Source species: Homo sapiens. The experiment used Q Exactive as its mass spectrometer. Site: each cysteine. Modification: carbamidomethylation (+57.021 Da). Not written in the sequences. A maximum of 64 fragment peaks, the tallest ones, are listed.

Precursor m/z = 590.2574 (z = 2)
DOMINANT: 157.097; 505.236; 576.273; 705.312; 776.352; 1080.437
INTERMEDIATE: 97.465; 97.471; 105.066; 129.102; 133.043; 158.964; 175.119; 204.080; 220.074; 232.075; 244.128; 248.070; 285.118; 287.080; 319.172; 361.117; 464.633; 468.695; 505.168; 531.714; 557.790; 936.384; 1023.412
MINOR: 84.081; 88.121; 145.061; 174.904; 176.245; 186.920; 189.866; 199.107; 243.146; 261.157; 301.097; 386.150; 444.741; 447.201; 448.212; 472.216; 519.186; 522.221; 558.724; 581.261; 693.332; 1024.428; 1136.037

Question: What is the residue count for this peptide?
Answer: It contains 12 residues.

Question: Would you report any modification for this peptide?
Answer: No reportable modification.

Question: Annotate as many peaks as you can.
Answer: y1 at 175.12 | y3 at 319.17 | y4 at 448.21 | y5 at 505.24 | y6 at 576.27 | y7 at 705.31 | y8 at 776.35 | y9 at 936.38 | y9++ at 468.70 | y10 at 1023.41 | y11 at 1080.44 | b2 at 157.10 | b3 at 244.13 | y11-H2O++ at 531.71 | b4-H2O at 386.15 | a2 at 129.10 | internal GS at 145.06 | internal CA-CO at 204.08 | internal SC-CO at 220.07 | internal CA at 232.08 | internal SC at 248.07 | internal CAE at 361.12 | C(cam) immonium at 133.04 | y10 iso1 at 1024.43

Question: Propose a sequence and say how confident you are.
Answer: VGSCAEAGEGSR
ID confidence: near certain

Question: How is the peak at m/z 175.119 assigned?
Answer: Assignment for m/z 175.119: y1, i.e. the last residue (R), charge 1+.

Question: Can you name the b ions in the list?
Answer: b2 and b3.